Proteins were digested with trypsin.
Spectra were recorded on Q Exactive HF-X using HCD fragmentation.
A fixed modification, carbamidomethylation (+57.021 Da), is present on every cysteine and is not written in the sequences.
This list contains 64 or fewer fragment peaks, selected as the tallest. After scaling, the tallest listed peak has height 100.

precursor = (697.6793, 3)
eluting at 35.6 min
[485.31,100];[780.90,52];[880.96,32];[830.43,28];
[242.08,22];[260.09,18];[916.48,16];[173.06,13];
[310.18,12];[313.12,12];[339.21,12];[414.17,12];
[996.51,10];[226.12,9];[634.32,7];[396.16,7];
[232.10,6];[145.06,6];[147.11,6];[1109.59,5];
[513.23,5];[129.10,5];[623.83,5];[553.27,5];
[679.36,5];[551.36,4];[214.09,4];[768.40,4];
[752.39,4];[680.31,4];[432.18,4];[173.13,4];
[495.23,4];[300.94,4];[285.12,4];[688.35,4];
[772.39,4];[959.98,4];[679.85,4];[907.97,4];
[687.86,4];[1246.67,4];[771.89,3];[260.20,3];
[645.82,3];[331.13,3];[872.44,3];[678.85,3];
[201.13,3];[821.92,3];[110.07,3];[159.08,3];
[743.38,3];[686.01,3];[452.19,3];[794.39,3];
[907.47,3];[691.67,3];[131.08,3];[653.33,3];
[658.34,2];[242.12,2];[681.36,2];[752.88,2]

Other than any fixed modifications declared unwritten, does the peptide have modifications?
No, there is none to report.

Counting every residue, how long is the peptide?
19 residues long.

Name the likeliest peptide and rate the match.
DGSATVGEQHIDLSKNEYK (prob. 99%)

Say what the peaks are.
110.07 = immonium H | 129.10 = y1-18 | 131.08 = SA-28 internal | 145.06 = a2 | 147.11 = y1 | 159.08 = SA internal | 173.06 = b2 | 173.13 = TV-28 internal | 201.13 = TV internal | 232.10 = a3 | 242.08 = b3-18 | 260.09 = b3 | 310.18 = y2 | 313.12 = b4-18 | 331.13 = b4 | 414.17 = b5-18 | 432.18 = b5 | 452.19 = GEQH internal | 513.23 = b6-18 | 553.27 = y4 | 623.83 = y10^2 | 678.85 = y11-18^2 | 679.36 = y11-18^2 iso1 | 681.36 = y5 | 687.86 = y11^2 | 691.67 = prec-18^3 | 743.38 = y12-18^2 | 752.39 = y12^2 | 768.40 = y6 | 771.89 = y13-18^2 | 772.39 = y13-17^2 | 780.90 = y13^2 | 821.92 = y14-17^2 | 830.43 = y14^2 | 872.44 = y15-17^2 | 880.96 = y15^2 | 907.47 = y16-18^2 | 907.97 = y16-17^2 | 916.48 = y16^2 | 959.98 = y17^2 | 996.51 = y8 | 1109.59 = y9 | 1246.67 = y10

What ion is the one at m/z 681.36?
The peak at m/z 681.36 comes from y5, that is, the last 5 residues (KNEYK), charge 1+.